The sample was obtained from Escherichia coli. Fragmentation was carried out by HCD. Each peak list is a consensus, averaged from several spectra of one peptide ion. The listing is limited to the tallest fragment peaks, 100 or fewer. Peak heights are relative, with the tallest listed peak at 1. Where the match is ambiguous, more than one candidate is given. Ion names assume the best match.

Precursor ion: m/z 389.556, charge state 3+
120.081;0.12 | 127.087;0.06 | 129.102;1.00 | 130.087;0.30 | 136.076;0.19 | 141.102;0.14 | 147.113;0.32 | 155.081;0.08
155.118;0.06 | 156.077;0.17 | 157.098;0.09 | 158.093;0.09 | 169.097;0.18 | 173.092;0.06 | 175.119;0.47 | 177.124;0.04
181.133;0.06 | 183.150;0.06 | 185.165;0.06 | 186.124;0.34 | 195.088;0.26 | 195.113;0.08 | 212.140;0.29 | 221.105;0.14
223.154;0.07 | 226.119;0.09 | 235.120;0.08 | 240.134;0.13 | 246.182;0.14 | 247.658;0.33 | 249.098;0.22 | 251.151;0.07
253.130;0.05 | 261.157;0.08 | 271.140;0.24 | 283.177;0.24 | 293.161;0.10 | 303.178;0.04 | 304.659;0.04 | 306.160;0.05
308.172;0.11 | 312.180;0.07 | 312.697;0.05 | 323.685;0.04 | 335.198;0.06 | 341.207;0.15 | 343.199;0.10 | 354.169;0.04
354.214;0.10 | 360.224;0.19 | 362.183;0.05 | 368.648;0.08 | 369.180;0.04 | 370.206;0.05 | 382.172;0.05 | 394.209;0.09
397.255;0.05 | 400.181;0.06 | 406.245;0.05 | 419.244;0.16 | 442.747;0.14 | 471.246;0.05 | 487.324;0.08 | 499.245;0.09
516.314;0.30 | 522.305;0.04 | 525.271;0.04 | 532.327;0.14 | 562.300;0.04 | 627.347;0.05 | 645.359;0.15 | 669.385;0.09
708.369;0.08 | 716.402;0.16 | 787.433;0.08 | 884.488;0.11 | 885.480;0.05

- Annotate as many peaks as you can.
  y1 +K (147.113); y2 +V (246.182); y3 +N (360.224); y5 +GV (516.314); y6 +E (645.359); y7 +A (716.402); y8 +A (787.433); y9 +P (884.488); y9(2+) (442.747); b2 +PG (155.081); b3 +K (283.177); b6 +PAA (522.305); b8 +EG (708.369); y1-H2O (129.102); y1-NH3 (130.087); y3-NH3 (343.199); y6-H2O (627.347); a2 (127.087); internal-PAA (240.134); internal-GVN (271.140); internal-GKPA (354.214); internal-PAAE (369.180); internal-GVNV (370.206); internal-EGVN (400.181); internal-PAAEGV (525.271); y9 iso1 (885.480)

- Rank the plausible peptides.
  {"PGKPAAEGVNVK": "near certain, 99%"}

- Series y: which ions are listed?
  y1, y2, y3, y5, y6, y7, y8 and y9.

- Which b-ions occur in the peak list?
  b2, b3, b6 and b8.

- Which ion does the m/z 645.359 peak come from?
  That's y6 at m/z 645.359, in other words the last 6 residues (EGVNVK), charge 1+.

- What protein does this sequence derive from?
  Small ribosomal subunit biogenesis GTPase RsgA (rsgA, P39286), residues 83 to 94.